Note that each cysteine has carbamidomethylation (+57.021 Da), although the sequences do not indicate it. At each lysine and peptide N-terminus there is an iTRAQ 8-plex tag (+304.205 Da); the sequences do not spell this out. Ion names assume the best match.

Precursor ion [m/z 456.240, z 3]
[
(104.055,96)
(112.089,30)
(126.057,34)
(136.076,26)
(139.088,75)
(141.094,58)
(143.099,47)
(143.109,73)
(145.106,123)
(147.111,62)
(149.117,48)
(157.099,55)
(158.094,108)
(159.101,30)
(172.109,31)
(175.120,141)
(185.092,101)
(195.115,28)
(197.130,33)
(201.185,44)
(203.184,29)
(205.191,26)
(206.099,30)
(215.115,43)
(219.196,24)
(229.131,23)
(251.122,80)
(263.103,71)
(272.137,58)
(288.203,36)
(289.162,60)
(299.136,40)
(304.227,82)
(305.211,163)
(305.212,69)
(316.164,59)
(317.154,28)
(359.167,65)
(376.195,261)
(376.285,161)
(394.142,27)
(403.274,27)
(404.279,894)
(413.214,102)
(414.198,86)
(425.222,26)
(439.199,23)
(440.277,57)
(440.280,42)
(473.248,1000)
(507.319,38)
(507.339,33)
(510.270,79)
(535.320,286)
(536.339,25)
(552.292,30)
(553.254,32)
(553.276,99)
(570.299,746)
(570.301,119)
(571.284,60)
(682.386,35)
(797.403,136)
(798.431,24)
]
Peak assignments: 175.120 [y1 +R]; 289.162 [y3 +GG]; 376.195 [y4 +S]; 473.248 [y5 +P]; 570.299 [y6 +P]; 404.279 [b1 +V]; 535.320 [b2 +M]; 682.386 [b3 +F]; 797.403 [b4 +D]; 158.094 [y1-17]; 215.115 [y2-17]; 272.137 [y3-17]; 359.167 [y4-17]; 552.292 [y6-18]; 553.276 [y6-17]; 376.285 [a1]; 507.319 [a2]; 185.092 [internal-PS]; 263.103 [internal-FD]; 299.136 [internal-PSGG]; 394.142 [internal-MFD]; 104.055 [Imm-M]; 305.212 [intact tag]
Rank 1: VMFDPPSGGR
Reliability: almost certain, 99%
Modified residues: only the fixed ones | Monoisotopic mass: 1365.7018 Da | Share of listed intensity explained: 68% | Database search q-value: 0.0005 | Protein: VWFA domain-containing protein (COL6A6, A0ABI7ZNB0) | Residues: 1089-1098 | Species: Felis catus | Measured neutral mass: 1365.698 Da

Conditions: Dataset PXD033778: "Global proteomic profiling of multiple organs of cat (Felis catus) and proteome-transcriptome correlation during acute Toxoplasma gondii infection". The material is from Felis catus. Sample conditions: time: 7 days post-infection. Protein cleavage by trypsin. Source instrument: TripleTOF 5600.